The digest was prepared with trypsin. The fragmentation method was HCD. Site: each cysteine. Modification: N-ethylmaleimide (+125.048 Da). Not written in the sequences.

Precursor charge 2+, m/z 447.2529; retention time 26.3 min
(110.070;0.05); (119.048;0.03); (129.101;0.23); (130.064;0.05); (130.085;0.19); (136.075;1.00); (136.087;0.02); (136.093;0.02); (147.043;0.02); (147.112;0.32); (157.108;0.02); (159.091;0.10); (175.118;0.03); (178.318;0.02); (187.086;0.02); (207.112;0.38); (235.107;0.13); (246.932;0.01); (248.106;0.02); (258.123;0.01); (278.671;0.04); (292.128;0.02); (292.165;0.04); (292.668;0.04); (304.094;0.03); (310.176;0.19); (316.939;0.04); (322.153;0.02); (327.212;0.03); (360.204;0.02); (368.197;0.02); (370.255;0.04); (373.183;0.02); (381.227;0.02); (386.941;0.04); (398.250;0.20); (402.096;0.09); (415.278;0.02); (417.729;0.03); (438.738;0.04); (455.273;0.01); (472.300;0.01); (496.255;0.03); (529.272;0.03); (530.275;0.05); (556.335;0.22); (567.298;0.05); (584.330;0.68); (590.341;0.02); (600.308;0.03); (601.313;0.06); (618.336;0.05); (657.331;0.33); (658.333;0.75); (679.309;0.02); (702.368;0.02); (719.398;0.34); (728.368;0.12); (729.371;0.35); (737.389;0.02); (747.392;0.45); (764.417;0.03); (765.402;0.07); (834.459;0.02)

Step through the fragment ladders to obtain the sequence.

The precursor at m/z 447.2529 with charge 2+ has a neutral mass of 892.491 Da.

y series, reading in from the C-terminus, initial value water plus a proton (19.018):
y1 147.112: +128.094 = K
y2 310.176: +163.064 = Y
y3 496.255: +186.079 = W
y ion 737.389: +241.134 = a gap that may be L/I + Q (this step gives no order)
Gap from the last y ion to MH+: 156.11 = R

b series, read from the N-terminus, starting from a proton (1.007):
b ion 327.212: +326.205 = a gap, left open
b ion 398.250: +71.038 = A
b ion 584.330: +186.080 = W
b ion 747.392: +163.062 = Y
How far from the last b ion to MH+ minus water? 128.10 = K

b 327.212 plus y 737.389 differs from the neutral mass plus two protons by 170.10 = a gap that may be A + V, or G + L/I (this step gives no order)

Sequence with mass gaps: R{170.10}AWYK.

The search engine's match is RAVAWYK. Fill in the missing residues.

AV accounts for the 170.10 gap (calc. 170.106).
Its calculated mass is 892.492 Da, and the precursor gives 892.491.

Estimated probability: 98%
Fragment annotation: {"129.10": "y1-H2O", "130.09": "y1-NH3", "136.08": "Imm-Y", "147.11": "y1", "159.09": "Imm-W", "258.12": "int. AW", "292.17": "y2-H2O", "292.67": "b5++", "310.18": "y2", "327.21": "b3", "370.26": "a4", "381.23": "b4-NH3", "398.25": "b4", "438.74": "precursor-NH3++", "496.26": "y3", "556.34": "a5", "584.33": "b5", "719.40": "a6", "737.39": "y6", "747.39": "b6"}